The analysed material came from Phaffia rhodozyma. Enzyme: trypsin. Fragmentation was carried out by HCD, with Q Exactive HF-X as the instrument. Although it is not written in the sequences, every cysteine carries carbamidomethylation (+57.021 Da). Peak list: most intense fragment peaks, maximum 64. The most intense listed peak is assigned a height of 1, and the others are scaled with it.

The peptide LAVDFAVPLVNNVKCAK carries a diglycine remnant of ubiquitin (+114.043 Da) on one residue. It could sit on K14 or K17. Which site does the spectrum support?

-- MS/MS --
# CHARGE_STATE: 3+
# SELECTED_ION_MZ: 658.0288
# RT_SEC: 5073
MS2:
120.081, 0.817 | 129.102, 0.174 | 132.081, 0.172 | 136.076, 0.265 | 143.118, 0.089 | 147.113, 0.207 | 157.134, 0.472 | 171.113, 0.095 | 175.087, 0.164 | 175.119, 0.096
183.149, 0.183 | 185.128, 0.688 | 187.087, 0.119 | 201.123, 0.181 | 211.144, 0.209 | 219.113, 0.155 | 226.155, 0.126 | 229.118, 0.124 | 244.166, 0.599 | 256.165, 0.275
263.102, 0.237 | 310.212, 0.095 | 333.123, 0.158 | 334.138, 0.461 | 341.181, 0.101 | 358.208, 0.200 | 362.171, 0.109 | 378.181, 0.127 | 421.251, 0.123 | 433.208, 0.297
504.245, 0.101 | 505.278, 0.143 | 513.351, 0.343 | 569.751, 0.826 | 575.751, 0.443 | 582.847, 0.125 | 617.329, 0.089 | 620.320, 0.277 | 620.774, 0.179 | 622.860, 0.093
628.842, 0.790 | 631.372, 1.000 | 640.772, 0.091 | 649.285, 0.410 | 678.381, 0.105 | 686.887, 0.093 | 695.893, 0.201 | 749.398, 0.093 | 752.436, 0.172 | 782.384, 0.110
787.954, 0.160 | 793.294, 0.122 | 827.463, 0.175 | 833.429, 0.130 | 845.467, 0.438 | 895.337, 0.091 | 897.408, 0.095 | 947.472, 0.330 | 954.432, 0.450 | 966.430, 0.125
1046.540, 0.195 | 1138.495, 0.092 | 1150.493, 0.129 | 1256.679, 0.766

The peptide is LAVDFAVPLVNNVK[GG]CAK; the site is K14. The assignment to K14 agrees with y1 at 147.113 and y3 at 378.181, while the assignment to K17 does not.

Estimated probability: 99%
Annotated peaks:
| m/z | ion |
|---|---|
| 120.081 | imm. F |
| 129.102 | y1-H2O |
| 147.113 | y1 |
| 157.134 | a2 |
| 185.128 | b2 |
| 201.123 | y2-NH3 |
| 310.212 | internal VPL |
| 334.138 | internal DFA |
| 362.171 | internal VDF |
| 378.181 | y3 |
| 433.208 | internal AVDF |
| 617.329 | b6 |
| 620.320 | y4 |
| 628.842 | y10++ |
| 678.381 | y11++ |
| 833.429 | y6 |
| 947.472 | y7 |
| 1046.540 | y8 |
| 1256.679 | y10 |